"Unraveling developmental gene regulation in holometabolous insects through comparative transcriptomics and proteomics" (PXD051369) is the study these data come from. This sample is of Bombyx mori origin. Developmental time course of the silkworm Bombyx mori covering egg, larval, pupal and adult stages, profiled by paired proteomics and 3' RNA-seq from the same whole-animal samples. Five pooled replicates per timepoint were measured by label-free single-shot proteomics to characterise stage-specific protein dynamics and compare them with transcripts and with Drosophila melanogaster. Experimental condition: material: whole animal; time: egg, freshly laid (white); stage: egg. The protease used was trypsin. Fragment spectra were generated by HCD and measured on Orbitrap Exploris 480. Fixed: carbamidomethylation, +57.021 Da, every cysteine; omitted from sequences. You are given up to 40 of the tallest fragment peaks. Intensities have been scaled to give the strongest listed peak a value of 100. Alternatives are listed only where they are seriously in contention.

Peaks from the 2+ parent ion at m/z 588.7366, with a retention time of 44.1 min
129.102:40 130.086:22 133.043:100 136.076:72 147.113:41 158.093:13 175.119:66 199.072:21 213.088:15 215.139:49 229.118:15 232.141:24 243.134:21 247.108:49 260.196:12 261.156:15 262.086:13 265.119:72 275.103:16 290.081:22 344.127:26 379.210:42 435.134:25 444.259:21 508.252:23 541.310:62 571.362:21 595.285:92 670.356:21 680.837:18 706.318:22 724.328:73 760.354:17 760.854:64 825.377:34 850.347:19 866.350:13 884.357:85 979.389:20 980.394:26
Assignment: EYCESEFGR
How sure: confident, 99%
Next best: nothing close
PTMs: only the fixed ones; Chemical formula: C49H69N13O19S; Share of listed intensity explained: 54%; Backbone bonds with an ion: 7 of 8
Fragment matches: 133.04 [imm. C(cam)], 136.08 [imm. Y], 158.09 [y1-NH3], 175.12 [y1], 232.14 [y2], 262.09 [int(CE-CO)], 265.12 [a2], 275.10 [b2-H2O], 290.08 [int(CE)], 379.21 [y3], 435.13 [b3-H2O], 508.25 [y4], 595.29 [y5], 706.32 [y6-H2O], 724.33 [y6], 866.35 [y7-H2O], 884.36 [y7]